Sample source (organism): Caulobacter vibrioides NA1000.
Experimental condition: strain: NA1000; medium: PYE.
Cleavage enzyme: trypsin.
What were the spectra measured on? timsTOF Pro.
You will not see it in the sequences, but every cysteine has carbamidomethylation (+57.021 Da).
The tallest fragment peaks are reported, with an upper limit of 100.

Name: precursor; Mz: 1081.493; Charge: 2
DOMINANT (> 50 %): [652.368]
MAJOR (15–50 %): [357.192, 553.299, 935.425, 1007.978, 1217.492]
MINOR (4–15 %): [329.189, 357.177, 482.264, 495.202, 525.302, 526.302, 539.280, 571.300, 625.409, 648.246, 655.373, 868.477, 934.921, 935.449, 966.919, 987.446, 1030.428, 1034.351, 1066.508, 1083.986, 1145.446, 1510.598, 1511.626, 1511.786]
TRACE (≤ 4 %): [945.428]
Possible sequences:
1. DAGIPVVPGSDGGVSTEEEAFE, tentative
Peaks accounted for:
m/z 495.202: y4
m/z 1510.598: y15
m/z 357.177: b4
m/z 553.299: b6
m/z 652.368: b7
m/z 525.302: a6